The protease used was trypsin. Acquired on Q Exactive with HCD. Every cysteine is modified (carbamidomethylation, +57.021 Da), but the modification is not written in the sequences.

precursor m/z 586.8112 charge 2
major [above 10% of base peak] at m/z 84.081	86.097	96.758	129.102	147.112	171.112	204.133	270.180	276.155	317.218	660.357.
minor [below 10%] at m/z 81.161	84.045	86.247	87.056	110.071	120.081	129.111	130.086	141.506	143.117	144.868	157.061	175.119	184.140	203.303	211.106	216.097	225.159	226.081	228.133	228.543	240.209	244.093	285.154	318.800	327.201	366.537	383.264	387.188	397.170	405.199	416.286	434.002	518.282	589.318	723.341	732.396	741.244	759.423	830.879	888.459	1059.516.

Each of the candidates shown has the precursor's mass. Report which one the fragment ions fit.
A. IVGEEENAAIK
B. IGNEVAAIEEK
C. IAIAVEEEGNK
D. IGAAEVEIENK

B, IGNEVAAIEEK. The counts of b and y ions that match are 3 for A, 11 for B, 2 for C and 3 for D.

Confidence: confident
Peaks accounted for: 147.112 = y1; 276.155 = y2; 405.199 = y3; 518.282 = y4; 589.318 = y5; 660.357 = y6; 759.423 = y7; 888.459 = y8; 1059.516 = y10; 171.112 = b2; 285.154 = b3; 129.102 = y1-18; 130.086 = y1-17; 387.188 = y3-18; 397.170 = b4-17; 143.117 = a2; 216.097 = int. NE-28; 226.081 = int. NE-18; 244.093 = int. NE; 84.045 = imm(E-18); 84.081 = imm(K-17); 86.097 = imm(L/I); 87.056 = imm(N)